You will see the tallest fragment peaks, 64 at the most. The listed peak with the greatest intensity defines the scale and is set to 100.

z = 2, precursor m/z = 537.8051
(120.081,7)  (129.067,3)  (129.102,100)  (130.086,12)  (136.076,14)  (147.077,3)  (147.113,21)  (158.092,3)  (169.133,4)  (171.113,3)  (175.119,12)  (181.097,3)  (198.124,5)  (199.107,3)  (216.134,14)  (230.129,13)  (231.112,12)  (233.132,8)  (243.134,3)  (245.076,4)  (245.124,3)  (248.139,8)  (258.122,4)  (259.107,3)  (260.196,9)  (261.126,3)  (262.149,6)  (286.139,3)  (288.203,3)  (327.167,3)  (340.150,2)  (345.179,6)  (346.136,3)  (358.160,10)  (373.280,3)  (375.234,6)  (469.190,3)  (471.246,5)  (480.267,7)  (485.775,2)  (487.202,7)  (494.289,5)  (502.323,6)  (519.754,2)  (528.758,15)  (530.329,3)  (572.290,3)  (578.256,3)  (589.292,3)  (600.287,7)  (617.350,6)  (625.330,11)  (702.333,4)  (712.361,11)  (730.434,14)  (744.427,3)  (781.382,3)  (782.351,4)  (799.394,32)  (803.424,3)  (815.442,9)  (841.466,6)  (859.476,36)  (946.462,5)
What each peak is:
y1	147.113
y2	260.196
y3	373.280
y4	502.323
y5	617.350
y6	730.434
y7	859.476
y8++	494.289
b2	216.134
b3	345.179
b6	702.333
y1-H2O	129.102
y1-NH3	130.086
y7-H2O	841.466
y8-NH3++	485.775
b2-H2O	198.124
b2-NH3	199.107
b3-H2O	327.167
internal ELD-H2O	340.150
internal ELD	358.160
internal LDEL	471.246
internal ELDE	487.202
Candidate sequences:
* SKELDELIK 99%
PTMs: none; Formula: C47H83N11O17; Monoisotopic mass: 1073.5968 Da; Precursor mass error: -1.1 ppm; Explained intensity: 52%; Bond coverage: 8 of 8; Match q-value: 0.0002; Observed mass: 1073.596 Da; Residues the ladder does not order: none

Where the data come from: Experimental condition: organism: Metallosphaera javensis and Candidatus Micrarchaeota ARM-1; material: whole cells; treatment: co-culture with symbiont ARM-1. Enzyme: trypsin. Fragmentation by HCD; spectra measured on Orbitrap Exploris 480.